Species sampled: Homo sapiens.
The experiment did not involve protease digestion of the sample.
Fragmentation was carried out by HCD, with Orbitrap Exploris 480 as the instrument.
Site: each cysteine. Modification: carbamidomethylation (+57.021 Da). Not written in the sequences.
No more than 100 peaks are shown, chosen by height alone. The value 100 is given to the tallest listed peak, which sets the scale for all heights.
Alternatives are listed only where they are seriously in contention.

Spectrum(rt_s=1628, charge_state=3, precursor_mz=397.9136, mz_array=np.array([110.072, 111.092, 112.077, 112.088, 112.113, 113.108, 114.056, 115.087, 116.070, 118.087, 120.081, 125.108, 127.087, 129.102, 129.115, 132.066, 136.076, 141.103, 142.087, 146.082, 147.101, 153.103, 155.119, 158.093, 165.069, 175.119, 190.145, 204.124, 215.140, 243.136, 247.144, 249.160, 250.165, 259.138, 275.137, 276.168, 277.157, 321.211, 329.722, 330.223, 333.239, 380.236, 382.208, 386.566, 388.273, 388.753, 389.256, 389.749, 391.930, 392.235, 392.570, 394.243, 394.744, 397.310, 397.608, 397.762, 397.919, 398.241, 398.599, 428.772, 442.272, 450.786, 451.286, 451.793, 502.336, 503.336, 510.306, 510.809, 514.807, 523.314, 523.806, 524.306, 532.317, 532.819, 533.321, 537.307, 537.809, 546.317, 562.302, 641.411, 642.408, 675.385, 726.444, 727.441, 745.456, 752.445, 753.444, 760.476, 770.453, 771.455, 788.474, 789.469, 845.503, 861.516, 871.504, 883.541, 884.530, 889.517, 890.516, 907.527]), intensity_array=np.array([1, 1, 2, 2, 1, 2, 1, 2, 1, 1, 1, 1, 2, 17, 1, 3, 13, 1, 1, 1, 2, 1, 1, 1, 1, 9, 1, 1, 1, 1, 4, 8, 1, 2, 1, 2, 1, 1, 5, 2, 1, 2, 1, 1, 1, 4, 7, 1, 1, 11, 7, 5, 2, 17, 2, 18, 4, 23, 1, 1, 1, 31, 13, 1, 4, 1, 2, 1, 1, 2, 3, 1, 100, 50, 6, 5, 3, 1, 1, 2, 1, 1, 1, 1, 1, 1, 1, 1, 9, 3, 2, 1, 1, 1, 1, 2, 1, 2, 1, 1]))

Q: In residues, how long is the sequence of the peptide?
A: 9 residues in total.

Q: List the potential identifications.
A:
1. KYIERIITR (confidence 99%)

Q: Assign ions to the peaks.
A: [(112.09, "immonium R-NH3"), (129.12, "immonium R"), (136.08, "immonium Y"), (158.09, "y1-NH3"), (175.12, "y1"), (215.14, "internal-IT"), (243.14, "internal-IE"), (249.16, "internal-YI-CO"), (250.17, "internal-YI-CO iso1"), (259.14, "y2-NH3"), (275.14, "b2-NH3"), (276.17, "y2"), (277.16, "internal-YI"), (321.21, "y5-NH3++"), (329.72, "y5++"), (330.22, "y5++ iso1"), (389.26, "y3"), (392.24, "precursor-NH3+++"), (392.57, "precursor-NH3+++ iso1"), (394.24, "y6++"), (394.74, "y6++ iso1"), (442.27, "y7-NH3++"), (450.79, "y7++"), (451.29, "y7++ iso1"), (451.79, "y7++ iso2"), (502.34, "y4"), (503.34, "y4 iso1"), (523.31, "y8-H2O++"), (523.81, "y8-NH3++"), (524.31, "y8-NH3++ iso1"), (532.32, "y8++"), (532.82, "y8++ iso1"), (533.32, "y8++ iso2"), (562.30, "internal-YIER"), (641.41, "y5-NH3"), (642.41, "y5-NH3 iso1"), (770.45, "y6-NH3"), (771.46, "y6-NH3 iso1"), (883.54, "y7-NH3")]